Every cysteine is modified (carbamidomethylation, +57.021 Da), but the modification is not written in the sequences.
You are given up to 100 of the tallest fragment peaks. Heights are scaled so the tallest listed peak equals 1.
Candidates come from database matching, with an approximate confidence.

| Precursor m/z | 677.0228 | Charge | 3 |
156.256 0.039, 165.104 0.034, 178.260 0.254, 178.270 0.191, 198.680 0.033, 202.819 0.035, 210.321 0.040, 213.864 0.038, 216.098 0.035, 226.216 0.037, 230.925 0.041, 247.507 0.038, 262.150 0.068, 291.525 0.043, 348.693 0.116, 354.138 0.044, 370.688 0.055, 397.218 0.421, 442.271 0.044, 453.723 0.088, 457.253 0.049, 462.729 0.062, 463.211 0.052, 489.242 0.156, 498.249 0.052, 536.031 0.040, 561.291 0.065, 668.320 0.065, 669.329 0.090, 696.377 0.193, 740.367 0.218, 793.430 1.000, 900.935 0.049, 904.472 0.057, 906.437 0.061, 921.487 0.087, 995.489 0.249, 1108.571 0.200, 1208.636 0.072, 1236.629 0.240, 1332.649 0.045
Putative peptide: ARPAGSEAPSALQPPAAGQPR
Confidence: probable, 90%
Formula: C86H141N29O28 | Calculated monoisotopic mass: 2028.0501 Da | Explained intensity: 72% | Backbone bonds with an ion: 8 of 20 | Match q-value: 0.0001 | Protein: Serine/threonine-protein kinase 32C (STK32C, A0A096NSV8) | Position in protein: 24-44 | Residues the ladder does not order: A1-E7, P9-S10, P15-A17, G18-R21
Annotated peaks: 216.098 is int(AGS) | 348.693 is y7^2+ | 370.688 is b8^2+ | 397.218 is y8^2+ | 453.723 is b10-H2O^2+ | 457.253 is y4 | 462.729 is b10^2+ | 489.242 is b11-H2O^2+ | 498.249 is b11^2+ | 669.329 is b7 | 696.377 is y7 | 740.367 is b8 | 793.430 is y8 | 906.437 is b10-H2O | 921.487 is y9 | 995.489 is b11 | 1108.571 is b12 | 1208.636 is a13 | 1236.629 is b13

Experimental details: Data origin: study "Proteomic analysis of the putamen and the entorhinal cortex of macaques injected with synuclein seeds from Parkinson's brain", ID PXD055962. Recorded for this sample: organism: Papio (baboon). Proteolysis was carried out with trypsin. Mass spectrometer Orbitrap Fusion Lumos, fragmentation HCD.